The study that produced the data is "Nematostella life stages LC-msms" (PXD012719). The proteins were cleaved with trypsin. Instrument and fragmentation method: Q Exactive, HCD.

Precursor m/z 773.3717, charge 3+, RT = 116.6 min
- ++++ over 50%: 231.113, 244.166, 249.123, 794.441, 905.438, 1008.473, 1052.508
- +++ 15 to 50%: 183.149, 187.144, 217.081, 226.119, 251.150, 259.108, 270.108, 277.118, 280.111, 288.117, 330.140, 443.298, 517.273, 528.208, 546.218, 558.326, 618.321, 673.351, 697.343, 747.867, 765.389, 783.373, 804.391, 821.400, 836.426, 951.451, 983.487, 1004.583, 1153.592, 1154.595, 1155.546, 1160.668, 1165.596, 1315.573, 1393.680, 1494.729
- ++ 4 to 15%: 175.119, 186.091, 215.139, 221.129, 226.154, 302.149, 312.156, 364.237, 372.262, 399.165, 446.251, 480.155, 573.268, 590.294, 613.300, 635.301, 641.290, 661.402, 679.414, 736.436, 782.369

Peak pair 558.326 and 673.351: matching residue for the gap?
Gap 115.025: aspartate (D), residue mass 115.027.

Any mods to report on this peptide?
Modifications to report: none.

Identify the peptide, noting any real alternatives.
EFADTIFTGGNIFTMDDAKPK (0.99)

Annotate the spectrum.
226.154 = y2-H2O, 244.166 = y2, 249.123 = a2, 259.108 = b2-H2O, 270.108 = int. ADT-H2O, 277.118 = b2, 288.117 = int. ADT, 330.140 = int. TGGN, 372.262 = y3, 443.298 = y4, 546.218 = b5-H2O, 558.326 = y5, 673.351 = y6, 697.343 = y13++, 747.867 = y14++, 804.391 = y7, 821.400 = y15++, 905.438 = y8, 1052.508 = y9, 1165.596 = y10, 1393.680 = y13, 1494.729 = y14

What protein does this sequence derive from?
Amidohydrolase 3 domain-containing protein (NEMVEDRAFT_v1g202708, A7RVE1), residues 5 to 25 (not unique: other genes encoding it, 2).

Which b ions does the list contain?
b2.

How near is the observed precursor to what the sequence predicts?
Against the calculated m/z of 773.3718, the error is -0.2 ppm.